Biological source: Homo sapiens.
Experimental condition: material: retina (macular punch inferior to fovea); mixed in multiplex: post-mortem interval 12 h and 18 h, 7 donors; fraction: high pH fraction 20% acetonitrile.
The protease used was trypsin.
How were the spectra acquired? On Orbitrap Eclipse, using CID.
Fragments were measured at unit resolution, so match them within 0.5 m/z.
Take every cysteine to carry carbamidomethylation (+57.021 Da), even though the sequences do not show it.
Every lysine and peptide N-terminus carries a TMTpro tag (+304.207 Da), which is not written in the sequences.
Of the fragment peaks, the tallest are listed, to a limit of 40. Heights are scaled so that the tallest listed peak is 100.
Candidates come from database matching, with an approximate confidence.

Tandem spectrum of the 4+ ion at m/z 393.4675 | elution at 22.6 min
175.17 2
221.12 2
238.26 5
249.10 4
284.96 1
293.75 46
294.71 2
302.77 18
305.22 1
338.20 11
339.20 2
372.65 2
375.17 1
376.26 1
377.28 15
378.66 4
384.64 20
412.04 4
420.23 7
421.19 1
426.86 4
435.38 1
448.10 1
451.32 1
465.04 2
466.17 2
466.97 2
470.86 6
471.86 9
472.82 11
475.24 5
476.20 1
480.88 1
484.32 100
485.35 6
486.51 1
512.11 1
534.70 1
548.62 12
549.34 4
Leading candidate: DKDEHYR
Match confidence: 98%
Elemental formula: C56[13C]14H109N15[15N]4O21; Cleavages seen: 6 of 6; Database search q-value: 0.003; Source protein: Uncharacterized protein C6orf136 (C6orf136, Q5SQH8); Residues: 249-255; Protein's organism: Homo sapiens
Peak identities: y1 175.17 | y2 338.20 | y3 475.24 | y3++ 238.26 | y4++ 302.77 | y6+++ 384.64 | b1 420.23 | b2++ 426.86 | b3++ 484.32 | b4++ 548.62 | y4-H2O++ 293.75 | b1 iso1 421.19 | y3 iso1 476.20